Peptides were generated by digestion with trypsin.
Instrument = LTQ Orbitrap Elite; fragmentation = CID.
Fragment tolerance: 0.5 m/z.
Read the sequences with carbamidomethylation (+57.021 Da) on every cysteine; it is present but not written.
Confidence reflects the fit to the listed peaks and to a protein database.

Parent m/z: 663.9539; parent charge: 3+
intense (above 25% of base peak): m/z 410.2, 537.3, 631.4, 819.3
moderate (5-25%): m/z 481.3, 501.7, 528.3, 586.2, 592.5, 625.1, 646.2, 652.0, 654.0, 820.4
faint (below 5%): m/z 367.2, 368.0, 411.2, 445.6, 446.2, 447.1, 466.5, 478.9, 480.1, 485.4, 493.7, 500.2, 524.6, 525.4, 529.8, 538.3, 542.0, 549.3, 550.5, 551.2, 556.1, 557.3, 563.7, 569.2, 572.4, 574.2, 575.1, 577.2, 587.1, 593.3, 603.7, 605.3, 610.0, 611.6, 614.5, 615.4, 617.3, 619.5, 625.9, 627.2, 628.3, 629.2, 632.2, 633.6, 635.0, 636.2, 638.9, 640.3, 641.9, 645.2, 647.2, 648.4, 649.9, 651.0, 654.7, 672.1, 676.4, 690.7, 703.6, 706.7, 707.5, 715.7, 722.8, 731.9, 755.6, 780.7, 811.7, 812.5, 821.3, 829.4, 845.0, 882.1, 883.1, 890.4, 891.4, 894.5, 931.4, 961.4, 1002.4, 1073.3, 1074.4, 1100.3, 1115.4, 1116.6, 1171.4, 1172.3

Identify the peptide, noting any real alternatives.
T[Phospho]WCGSPPYAAPELFEGK (confidence 0.95); alternatively TWCGS[Phospho]PPYAAPELFEGK (confidence 0.05)
Same sequence; the site is what is uncertain.

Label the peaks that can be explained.
480.1 = y4; 819.3 = y7; 410.2 = y7++; 890.4 = y8; 961.4 = y9; 481.3 = y9++; 731.9 = y14++; 368.0 = b2; 528.3 = b3; 1171.4 = b10; 574.2 = b5-H3PO4; 501.7 = b9-H3PO4++; 1073.3 = b10-H3PO4; 537.3 = b10-H3PO4++; 500.2 = a3; 586.2 = b10++ or b11-H3PO4++; 631.4 = p-H3PO4+++; 820.4 = y7 isotope; 891.4 = y8 isotope; 1074.4 = b10-H3PO4 isotope; 1172.3 = b10 isotope

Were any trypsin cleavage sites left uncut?
No site was missed.